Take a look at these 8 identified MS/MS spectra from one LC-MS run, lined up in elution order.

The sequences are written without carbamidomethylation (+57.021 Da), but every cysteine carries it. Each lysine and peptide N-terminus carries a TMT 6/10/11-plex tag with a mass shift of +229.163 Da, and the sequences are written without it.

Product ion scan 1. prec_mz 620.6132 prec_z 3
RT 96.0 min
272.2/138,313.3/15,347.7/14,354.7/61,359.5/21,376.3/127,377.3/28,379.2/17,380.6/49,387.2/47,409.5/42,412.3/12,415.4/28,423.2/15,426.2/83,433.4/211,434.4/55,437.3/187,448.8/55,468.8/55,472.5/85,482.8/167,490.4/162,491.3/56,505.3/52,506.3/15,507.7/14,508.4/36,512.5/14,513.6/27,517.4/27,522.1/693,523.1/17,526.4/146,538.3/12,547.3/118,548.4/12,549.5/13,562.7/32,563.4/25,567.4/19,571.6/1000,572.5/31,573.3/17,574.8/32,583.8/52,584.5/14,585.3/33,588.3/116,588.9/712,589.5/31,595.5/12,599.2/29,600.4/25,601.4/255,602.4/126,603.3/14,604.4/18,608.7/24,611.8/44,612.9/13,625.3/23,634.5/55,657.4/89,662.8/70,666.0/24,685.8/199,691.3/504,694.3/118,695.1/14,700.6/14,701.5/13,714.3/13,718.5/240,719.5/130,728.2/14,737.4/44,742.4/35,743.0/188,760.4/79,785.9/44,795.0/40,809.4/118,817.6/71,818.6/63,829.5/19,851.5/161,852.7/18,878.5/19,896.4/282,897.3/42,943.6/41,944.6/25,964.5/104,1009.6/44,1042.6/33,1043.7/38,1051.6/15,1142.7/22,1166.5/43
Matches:
* EFQGCISDFCDPR: very high
Order not fixed by the main ion series: E1-Q3, P12-R13
Peak labels:
272.2 y(2)
387.2 y(3)
547.3 y(4)
694.3 y(5)
809.4 y(6)
896.4 y(7)
448.8 y(7)^2
1009.6 y(8)
505.3 y(8)^2
585.3 y(9)^2
634.5 b(3)
691.3 b(4)
851.5 b(5)
426.2 b(5)^2
964.5 b(6)
482.8 b(6)^2
1051.6 b(7)
526.4 b(7)^2
1166.5 b(8)
583.8 b(8)^2
657.4 b(9)^2
737.4 b(10)^2
795.0 b(11)^2
548.4 y(4)+i
695.1 y(5)+i
897.3 y(7)+i

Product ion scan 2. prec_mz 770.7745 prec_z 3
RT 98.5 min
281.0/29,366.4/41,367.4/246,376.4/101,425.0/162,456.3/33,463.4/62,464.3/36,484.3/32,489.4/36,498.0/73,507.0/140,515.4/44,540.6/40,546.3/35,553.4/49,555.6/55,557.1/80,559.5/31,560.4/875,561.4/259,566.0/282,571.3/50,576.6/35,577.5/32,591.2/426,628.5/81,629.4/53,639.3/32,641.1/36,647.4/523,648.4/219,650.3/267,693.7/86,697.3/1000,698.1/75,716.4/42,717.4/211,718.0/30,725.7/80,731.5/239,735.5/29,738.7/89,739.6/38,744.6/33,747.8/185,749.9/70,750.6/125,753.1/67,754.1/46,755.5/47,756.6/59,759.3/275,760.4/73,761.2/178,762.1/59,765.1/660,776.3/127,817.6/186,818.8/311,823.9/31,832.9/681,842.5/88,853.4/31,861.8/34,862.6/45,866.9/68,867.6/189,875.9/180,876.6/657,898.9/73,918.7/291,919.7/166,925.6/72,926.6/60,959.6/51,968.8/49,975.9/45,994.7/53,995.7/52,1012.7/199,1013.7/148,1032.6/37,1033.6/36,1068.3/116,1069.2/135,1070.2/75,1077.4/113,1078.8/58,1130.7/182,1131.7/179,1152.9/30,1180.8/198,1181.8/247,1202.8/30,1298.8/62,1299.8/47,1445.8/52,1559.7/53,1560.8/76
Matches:
* RELPSLSPAPDTGLSPSK: very high
Order not fixed by the main ion series: R1-E2, P4-L6, P8-A9, P10-D11
Peak labels:
376.4 y(1)
463.4 y(2)
560.4 y(3)
647.4 y(4)
817.6 y(6)
918.7 y(7)
1130.7 y(9)
566.0 y(9)^2
1298.8 y(11)
650.3 y(11)^2
693.7 y(12)^2
842.5 y(15)^2
515.4 b(2)
628.5 b(3)
925.6 b(6)
1012.7 b(7)
507.0 b(7)^2
1180.8 b(9)
591.2 b(9)^2
697.3 b(11)^2
747.8 b(12)^2
776.3 b(13)^2
832.9 b(14)^2
875.9 b(15)^2
557.1 y(9)-H2O^2
994.7 b(7)-H2O
738.7 b(12)-H2O^2
765.1 precursor-H2O^3
561.4 y(3)+i
648.4 y(4)+i
919.7 y(7)+i
1013.7 b(7)+i
1299.8 y(11)+i

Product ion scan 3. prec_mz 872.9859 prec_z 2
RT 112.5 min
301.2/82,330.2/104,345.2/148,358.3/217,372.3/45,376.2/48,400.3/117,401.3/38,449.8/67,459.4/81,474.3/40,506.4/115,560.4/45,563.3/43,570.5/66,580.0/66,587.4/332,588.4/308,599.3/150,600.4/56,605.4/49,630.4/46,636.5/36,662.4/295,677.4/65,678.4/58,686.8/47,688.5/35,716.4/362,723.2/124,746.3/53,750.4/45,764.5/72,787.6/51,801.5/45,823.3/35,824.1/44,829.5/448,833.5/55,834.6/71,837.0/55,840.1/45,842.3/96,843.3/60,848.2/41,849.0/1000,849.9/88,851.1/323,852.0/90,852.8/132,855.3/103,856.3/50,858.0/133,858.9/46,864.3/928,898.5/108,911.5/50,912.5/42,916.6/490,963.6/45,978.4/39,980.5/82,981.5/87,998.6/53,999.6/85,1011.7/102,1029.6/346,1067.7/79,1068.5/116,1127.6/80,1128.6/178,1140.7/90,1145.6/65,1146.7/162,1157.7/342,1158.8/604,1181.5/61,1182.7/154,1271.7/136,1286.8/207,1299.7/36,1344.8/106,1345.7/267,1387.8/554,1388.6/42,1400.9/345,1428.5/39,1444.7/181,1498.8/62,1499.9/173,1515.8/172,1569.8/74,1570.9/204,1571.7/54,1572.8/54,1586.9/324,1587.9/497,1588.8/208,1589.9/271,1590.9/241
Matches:
* QTEQLSLELEVAR: very high
Order not fixed by the main ion series: S6-E8
Peak labels:
345.2 y(3)
474.3 y(4)
587.4 y(5)
916.6 y(8)
1029.6 y(9)
1157.7 y(10)
1286.8 y(11)
1387.8 y(12)
358.3 b(1)
459.4 b(2)
1158.8 b(8)
1271.7 b(9)
1400.9 b(10)
1499.9 b(11)
1570.9 b(12)
506.4 y(9)-H2O^2
330.2 a(1)
560.4 a(3)
688.5 a(4)
801.5 a(5)
716.4 y(6) or b(4)
829.5 y(7) or b(5)
898.5 b(6)-H2O or y(8)-H2O
1011.7 b(7)-H2O or y(9)-H2O
1140.7 b(8)-H2O or y(10)-NH3
864.3 precursor-H2O^2
1388.6 y(12)+i
1571.7 b(12)+i

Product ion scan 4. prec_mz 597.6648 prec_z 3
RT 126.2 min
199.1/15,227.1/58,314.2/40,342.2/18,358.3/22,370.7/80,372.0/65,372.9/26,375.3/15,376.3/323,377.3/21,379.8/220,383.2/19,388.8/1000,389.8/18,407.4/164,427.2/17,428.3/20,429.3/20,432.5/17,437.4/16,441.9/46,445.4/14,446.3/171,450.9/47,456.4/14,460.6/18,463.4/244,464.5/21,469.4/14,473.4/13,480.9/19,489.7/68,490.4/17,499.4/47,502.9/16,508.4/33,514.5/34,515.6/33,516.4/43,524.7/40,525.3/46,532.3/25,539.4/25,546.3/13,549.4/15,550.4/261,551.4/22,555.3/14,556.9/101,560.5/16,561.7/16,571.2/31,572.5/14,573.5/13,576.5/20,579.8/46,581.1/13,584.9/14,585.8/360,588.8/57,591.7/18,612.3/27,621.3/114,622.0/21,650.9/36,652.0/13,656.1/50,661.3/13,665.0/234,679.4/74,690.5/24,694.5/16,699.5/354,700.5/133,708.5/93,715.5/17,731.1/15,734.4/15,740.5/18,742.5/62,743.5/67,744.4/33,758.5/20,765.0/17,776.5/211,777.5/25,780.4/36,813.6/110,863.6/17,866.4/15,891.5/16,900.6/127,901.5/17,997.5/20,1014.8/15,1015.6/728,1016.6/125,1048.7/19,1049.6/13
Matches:
* LLDELSDPESSK: very high
Order not fixed by the main ion series: L1-L5
Peak labels:
376.3 y(1)
463.4 y(2)
550.4 y(3)
679.4 y(4)
776.5 y(5)
388.8 y(5)^2
813.6 b(5)
407.4 b(5)^2
900.6 b(6)
450.9 b(6)^2
1015.6 b(7)
508.4 b(7)^2
556.9 b(8)^2
621.3 b(9)^2
665.0 b(10)^2
708.5 b(11)^2
358.3 y(1)-H2O
758.5 y(5)-H2O
441.9 b(6)-H2O^2
499.4 b(7)-H2O^2
699.5 b(11)-H2O^2
446.3 y(6)^2 or y(2)-NH3
377.3 y(1)+i
464.5 y(2)+i
551.4 y(3)+i
777.5 y(5)+i
901.5 b(6)+i
1016.6 b(7)+i

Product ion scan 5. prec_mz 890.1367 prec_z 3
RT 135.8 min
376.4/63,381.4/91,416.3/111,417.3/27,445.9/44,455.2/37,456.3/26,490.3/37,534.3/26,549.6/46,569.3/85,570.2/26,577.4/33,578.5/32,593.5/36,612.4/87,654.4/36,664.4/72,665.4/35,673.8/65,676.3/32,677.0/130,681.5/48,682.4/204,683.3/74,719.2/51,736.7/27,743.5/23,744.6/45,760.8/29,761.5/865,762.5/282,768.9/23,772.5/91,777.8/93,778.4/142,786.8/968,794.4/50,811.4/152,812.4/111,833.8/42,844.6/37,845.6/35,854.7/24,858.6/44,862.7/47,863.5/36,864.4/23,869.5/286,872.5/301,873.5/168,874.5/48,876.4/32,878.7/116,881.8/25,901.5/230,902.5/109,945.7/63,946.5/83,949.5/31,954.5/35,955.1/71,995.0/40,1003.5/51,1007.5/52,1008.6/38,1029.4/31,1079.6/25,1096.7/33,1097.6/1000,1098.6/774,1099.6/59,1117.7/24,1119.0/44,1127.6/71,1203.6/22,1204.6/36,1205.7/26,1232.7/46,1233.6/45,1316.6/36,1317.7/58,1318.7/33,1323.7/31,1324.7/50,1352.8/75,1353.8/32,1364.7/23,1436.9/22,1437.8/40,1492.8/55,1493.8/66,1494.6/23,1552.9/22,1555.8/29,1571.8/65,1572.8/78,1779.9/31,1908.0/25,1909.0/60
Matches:
* SVPVCEPVPEIDNIEPSSNK: very high
Order not fixed by the main ion series: S1-V2, P3-V4, P7-V8, P9-E10, N13-E15
Peak labels:
376.4 y(1)
490.3 y(2)
577.4 y(3)
664.4 y(4)
761.5 y(5)
381.4 y(5)^2
1117.7 y(8)
1232.7 y(9)
1571.8 y(12)
786.8 y(12)^2
416.3 b(2)
612.4 b(4)
772.5 b(5)
901.5 b(6)
1097.6 b(8)
1323.7 b(10)
1436.9 b(11)
1908.0 b(15)
954.5 b(15)^2
743.5 y(5)-H2O
872.5 y(6)-H2O
777.8 y(12)-H2O^2 or y(12)-NH3^2
417.3 b(2)+i
665.4 y(4)+i
762.5 y(5)+i
902.5 b(6)+i
1098.6 b(8)+i
1233.6 y(9)+i
1572.8 y(12)+i

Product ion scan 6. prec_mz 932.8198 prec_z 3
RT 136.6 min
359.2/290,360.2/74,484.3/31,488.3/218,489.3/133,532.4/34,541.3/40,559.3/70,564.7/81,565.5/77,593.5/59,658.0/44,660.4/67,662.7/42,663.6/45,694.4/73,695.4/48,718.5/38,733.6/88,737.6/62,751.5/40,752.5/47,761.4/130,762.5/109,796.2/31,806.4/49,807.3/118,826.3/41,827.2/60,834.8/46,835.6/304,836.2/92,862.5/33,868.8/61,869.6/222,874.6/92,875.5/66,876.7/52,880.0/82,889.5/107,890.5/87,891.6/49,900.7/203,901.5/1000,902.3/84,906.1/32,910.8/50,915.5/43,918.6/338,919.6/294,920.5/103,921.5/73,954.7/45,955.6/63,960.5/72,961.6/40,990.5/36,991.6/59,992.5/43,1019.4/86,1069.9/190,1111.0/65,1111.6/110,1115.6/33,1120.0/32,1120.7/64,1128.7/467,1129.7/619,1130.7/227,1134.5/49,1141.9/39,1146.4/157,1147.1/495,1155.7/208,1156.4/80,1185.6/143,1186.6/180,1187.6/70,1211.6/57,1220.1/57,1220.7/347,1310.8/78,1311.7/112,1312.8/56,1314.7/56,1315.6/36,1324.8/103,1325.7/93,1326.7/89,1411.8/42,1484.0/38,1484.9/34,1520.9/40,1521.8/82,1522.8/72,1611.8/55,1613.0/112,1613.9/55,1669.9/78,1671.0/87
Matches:
* CLSQSLPLPVSAEGPAAQTTAEPSR: very high
Order not fixed by the main ion series: C1-Q4, S5-L6, P7-V10, G14-A16, P23-S24
Peak labels:
359.2 y(3)
488.3 y(4)
559.3 y(5)
660.4 y(6)
761.4 y(7)
889.5 y(8)
960.5 y(9)
1185.6 y(12)
593.5 y(12)^2
1314.7 y(13)
658.0 y(13)^2
718.5 b(4)
918.6 b(6)
1324.8 b(10)
1411.8 b(11)
954.7 b(17)^2
1311.7 b(24)^2
901.5 b(6)-NH3
874.6 b(15)-H2O^2
1146.4 b(21)-H2O^2
564.7 y(11)^2 or b(8)^2
1111.6 b(8)-NH3 or y(11)-NH3
1128.7 y(11) or b(8)
360.2 y(3)+i
902.3 b(6)-NH3+i
961.6 y(9)+i
1315.6 y(13)+i
1325.7 b(10)+i

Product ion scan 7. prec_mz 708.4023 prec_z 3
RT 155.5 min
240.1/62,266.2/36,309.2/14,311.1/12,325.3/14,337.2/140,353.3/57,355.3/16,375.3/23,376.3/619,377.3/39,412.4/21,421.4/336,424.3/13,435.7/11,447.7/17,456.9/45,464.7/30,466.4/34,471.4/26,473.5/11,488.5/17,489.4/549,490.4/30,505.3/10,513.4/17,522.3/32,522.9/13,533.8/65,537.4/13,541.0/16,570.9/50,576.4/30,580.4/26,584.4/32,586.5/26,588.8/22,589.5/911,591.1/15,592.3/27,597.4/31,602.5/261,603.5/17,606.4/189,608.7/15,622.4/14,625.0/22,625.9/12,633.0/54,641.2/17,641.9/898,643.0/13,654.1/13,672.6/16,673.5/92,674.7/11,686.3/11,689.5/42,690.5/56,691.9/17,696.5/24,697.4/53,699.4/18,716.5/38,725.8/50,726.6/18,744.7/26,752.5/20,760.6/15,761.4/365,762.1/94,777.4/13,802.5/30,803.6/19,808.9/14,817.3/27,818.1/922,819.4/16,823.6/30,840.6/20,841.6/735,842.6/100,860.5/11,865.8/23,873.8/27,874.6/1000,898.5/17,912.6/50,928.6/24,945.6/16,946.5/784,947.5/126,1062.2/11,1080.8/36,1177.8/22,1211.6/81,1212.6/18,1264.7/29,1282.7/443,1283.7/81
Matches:
* WNGETEPPAAPAALLK: very high
Order not fixed by the main ion series: W1-E4, T5-E6
Peak labels:
376.3 y(1)
489.4 y(2)
602.5 y(3)
673.5 y(4)
337.2 y(4)^2
744.7 y(5)
841.6 y(6)
421.4 y(6)^2
912.6 y(7)
456.9 y(7)^2
1080.8 y(9)
1177.8 y(10)
589.5 y(10)^2
716.5 b(4)
946.5 b(6)
570.9 b(8)^2
1211.6 b(9)
606.4 b(9)^2
1282.7 b(10)
641.9 b(10)^2
690.5 b(11)^2
761.4 b(13)^2
818.1 b(14)^2
874.6 b(15)^2
471.4 y(2)-H2O
823.6 y(6)-H2O
928.6 b(6)-H2O
597.4 b(9)-H2O^2
1264.7 b(10)-H2O
633.0 b(10)-H2O^2
752.5 b(13)-H2O^2
377.3 y(1)+i
490.4 y(2)+i
603.5 y(3)+i
674.7 y(4)+i
842.6 y(6)+i
947.5 b(6)+i
1212.6 b(9)+i
1283.7 b(10)+i

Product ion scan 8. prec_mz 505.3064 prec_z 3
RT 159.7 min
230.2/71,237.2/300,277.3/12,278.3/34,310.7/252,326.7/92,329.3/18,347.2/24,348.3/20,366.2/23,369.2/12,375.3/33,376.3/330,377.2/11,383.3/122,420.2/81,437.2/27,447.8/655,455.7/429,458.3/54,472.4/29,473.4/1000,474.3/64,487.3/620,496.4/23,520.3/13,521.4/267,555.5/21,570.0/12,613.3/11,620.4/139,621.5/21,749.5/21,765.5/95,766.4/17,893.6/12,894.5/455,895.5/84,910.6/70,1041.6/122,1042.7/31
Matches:
* DIPPLEFPK: very high
Order not fixed by the main ion series: D1-I2
Peak labels:
376.3 y(1)
473.4 y(2)
237.2 y(2)^2
620.4 y(3)
310.7 y(3)^2
749.5 y(4)
375.3 y(4)^2
458.3 b(2)
555.5 b(3)
278.3 b(3)^2
326.7 b(4)^2
765.5 b(5)
383.3 b(5)^2
894.5 b(6)
447.8 b(6)^2
1041.6 b(7)
521.4 b(7)^2
366.2 y(4)-H2O^2
377.2 y(1)+i
474.3 y(2)+i
621.5 y(3)+i
766.4 b(5)+i
895.5 b(6)+i
1042.7 b(7)+i

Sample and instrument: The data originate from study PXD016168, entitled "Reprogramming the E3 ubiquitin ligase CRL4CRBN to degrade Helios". The biological source of the sample is Homo sapiens. enzyme=trypsin. Fragment spectra were generated by CID and measured on Orbitrap Fusion Lumos. Fragment tolerance: 0.5 m/z.